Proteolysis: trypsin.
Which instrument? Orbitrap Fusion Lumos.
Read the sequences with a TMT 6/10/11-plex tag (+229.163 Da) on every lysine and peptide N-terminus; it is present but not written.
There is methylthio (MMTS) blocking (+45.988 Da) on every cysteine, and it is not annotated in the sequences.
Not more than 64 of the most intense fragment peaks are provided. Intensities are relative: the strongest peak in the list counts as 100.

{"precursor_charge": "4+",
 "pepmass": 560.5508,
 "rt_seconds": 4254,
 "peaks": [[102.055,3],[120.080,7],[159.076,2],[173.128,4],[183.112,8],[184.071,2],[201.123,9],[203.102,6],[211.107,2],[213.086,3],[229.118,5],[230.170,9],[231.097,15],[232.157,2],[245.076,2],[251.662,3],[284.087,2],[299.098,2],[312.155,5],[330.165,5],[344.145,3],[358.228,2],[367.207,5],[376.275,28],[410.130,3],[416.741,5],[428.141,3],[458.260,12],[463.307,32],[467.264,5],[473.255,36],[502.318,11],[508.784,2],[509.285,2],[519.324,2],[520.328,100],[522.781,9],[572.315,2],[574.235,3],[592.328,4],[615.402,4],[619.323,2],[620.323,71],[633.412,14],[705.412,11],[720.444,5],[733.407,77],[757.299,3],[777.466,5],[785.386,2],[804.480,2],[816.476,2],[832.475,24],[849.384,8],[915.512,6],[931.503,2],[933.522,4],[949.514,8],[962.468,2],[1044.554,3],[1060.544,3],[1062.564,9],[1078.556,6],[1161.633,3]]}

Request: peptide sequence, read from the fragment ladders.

Precursor neutral mass is 2238.174 Da (m/z 560.5508, charge state 4+).

The y series goes from the C-terminus, and its starting value is water plus a proton (19.018):
y1 376.275: +357.257 = K(+229.16)
y2 463.307: +87.032 = S
y3 520.328: +57.021 = G
y4 633.412: +113.084 = L/I
y5 720.444: +87.032 = S
y6 777.466: +57.022 = G
y8 949.514: +172.048 = a gap, perhaps D + G
y9 1078.556: +129.042 = E
How far from the last y ion to MH+? 1160.63 = an unassigned stretch

b ions, from the N-terminus, starting at a proton (1.007):
b? 358.228: +357.221 = a gap, perhaps Q, or A + G, after taking off the terminal +229.16
b? 473.255: +115.027 = D
b? 620.323: +147.068 = F
b? 733.407: +113.084 = L/I
b? 832.475: +99.068 = V
b? 933.522: +101.047 = T
b? 1062.564: +129.042 = E
b? 1161.633: +99.069 = V

What the steps support is {357.221}DFLVTEVE{172.048}GSLGSK; they leave the rest open. Any L could be I.

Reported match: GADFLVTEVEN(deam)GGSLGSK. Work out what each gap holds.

- (tmt)-GA: calculated 357.222, observed 357.221
- N(deam)G: calculated 172.048, observed 172.048
Peptide mass: 2238.179 Da (calculated).

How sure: very high, 98%
Ions assigned:
* 102.055 = imm. E
* 120.080 = imm. F
* 173.128 = internal-VT-CO
* 183.112 = internal-VT-H2O
* 201.123 = internal-VT
* 203.102 = internal-TE-CO
* 211.107 = internal-EV-H2O
* 213.086 = internal-TE-H2O
* 229.118 = internal-EV
* 230.170 = intact tag
* 231.097 = internal-TE
* 232.157 = y2^2
* 245.076 = internal-EN(deam)
* 251.662 = y3-H2O^2
* 312.155 = internal-VTE-H2O
* 330.165 = internal-VTE
* 344.145 = internal-VEN(deam)
* 358.228 = b2
* 376.275 = y1
* 463.307 = y2
* 473.255 = b3
* 502.318 = y3-H2O
* 520.328 = y3
* 592.328 = a4
* 615.402 = y4-H2O
* 620.323 = b4
* 633.412 = y4
* 705.412 = a5
* 720.444 = y5
* 733.407 = b5
* 777.466 = y6
* 804.480 = a6
* 816.476 = y7-H2O
* 832.475 = b6
* 915.512 = b7-H2O
* 931.503 = y8-H2O
* 933.522 = b7
* 949.514 = y8
* 1044.554 = b8-H2O
* 1060.544 = y9-H2O
* 1062.564 = b8
* 1078.556 = y9
* 1161.633 = b9